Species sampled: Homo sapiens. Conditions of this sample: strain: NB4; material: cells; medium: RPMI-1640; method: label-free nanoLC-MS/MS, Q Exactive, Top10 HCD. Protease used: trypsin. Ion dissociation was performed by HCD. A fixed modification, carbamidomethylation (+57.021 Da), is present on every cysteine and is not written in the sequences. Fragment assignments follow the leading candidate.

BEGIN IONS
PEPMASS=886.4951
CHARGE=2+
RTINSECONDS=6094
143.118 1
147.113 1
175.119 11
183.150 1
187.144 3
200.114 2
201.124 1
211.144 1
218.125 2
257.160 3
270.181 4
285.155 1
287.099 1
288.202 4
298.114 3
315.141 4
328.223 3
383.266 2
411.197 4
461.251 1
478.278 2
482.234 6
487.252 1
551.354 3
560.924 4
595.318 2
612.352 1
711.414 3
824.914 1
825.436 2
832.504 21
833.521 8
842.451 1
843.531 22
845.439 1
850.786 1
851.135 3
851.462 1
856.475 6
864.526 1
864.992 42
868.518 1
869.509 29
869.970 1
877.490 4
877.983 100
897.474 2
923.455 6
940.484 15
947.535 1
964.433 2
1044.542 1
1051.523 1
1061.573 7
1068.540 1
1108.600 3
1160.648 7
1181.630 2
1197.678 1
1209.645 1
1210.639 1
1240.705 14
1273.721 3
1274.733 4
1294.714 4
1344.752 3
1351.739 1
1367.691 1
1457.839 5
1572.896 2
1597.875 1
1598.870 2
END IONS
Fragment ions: precursor-NH3++ 877.983, y7 832.504, b8 940.484, y1 175.119, y10 1160.648, y9 1061.573, b8-NH3 923.455, b4-NH3 482.234, y13 1457.839, b3-NH3 411.197, precursor-H2O++ 877.490, b2 315.141, b11 1294.714, y12 1344.752, b6 711.414, b2-NH3 298.114, y11 1273.721, y2-NH3 257.160, b14 iso1 1598.870, b1 200.114, b5-NH3 595.318, y14 1572.896, b10 1181.630, y4 478.278, b9 1068.540, b12 1351.739, b14 1597.875, b9-NH3 1051.523, y4-NH3 461.251, b5 612.352, y9-NH3 1044.542, y8 947.535
Putative peptide: (carb)-RDLALVNDQLLGFVR
Conf.: 0.99
Mods: carbamylation on the N-terminus
Molecular formula: C78H130N24O23
Error: +0.9 ppm
Cleavages seen: 13 of 14
From protein: Sister chromatid cohesion protein PDS5 homolog A (PDS5A, Q29RF7)
Protein positions: 390-404
Taxon: Homo sapiens
Measured neutral mass: 1770.976 Da